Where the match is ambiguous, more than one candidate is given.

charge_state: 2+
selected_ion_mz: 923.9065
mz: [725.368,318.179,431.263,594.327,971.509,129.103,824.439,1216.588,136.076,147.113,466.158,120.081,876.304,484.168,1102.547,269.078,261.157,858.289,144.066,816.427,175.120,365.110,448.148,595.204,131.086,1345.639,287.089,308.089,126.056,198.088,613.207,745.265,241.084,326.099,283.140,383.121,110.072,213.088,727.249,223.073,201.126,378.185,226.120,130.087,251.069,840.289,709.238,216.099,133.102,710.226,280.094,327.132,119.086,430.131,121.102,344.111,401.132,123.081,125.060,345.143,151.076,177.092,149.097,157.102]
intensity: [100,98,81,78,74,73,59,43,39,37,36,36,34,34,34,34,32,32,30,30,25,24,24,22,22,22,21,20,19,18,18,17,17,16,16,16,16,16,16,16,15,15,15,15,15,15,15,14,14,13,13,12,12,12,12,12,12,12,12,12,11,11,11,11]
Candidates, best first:
1. (+43.01)-ENGGTENMFVMYLGNK, 0.85
Modifications: carbamylation on the N-terminus; Chemical formula: C78H119N21O27S2; Calculated monoisotopic mass: 1845.8026 Da; Mass error: -2.2 ppm; Bonds covered: 11 of 15; Source protein: Laminin subunit alpha-3 (LAMA3, Q16787); Protein positions: 2427-2442; Species: Homo sapiens; Measured neutral mass: 1845.798 Da
Annotation:
imm. F 120.081
y1-H2O 129.103
y1-NH3 130.087
imm. Y 136.076
y1 147.113
int(GGT-H2O) 198.088
int(GGT) 216.099
y2 261.157
y3 318.179
int(TEN-H2O) 327.132
int(TEN) 345.143
int(MFV) 378.185
y4 431.263
y5 594.327
y6 725.368
y7 824.439
y8 971.509
y9 1102.547
y10 1216.588
y11 1345.639

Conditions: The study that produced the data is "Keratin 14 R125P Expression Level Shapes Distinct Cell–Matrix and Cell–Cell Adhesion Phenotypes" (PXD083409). Organism: Homo sapiens. The sample: material: integrin adhesion complexes from keratinocytes; time: 72 h culture; extract: DTBP-crosslinked integrin adhesion complex isolation, in-gel trypsin digestion. Digest: trypsin. Measurements were performed with Q Exactive HF as the instrument.